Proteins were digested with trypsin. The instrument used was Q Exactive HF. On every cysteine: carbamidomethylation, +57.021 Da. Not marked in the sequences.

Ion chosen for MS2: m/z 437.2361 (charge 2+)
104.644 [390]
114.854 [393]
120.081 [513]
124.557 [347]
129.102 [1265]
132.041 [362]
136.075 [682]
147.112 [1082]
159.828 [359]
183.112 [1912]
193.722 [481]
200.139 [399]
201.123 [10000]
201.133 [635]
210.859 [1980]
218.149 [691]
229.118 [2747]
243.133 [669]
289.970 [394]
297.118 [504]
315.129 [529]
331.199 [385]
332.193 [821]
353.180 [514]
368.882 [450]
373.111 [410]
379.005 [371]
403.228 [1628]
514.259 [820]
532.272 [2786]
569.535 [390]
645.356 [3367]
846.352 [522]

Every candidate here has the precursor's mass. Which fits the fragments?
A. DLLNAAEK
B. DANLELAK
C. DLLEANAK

DLLEANAK, choice C.

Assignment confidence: 99%
Explained peaks: a2 at 201.123, y6 at 645.356, y5 at 532.272, b2 at 229.118, y4 at 403.228, y1-H2O at 129.102, y1 at 147.112, y3 at 332.193, y5-H2O at 514.259, y2 at 218.149, LE internal at 243.133, EAN internal at 315.129, EAN-H2O internal at 297.118, y2-H2O at 200.139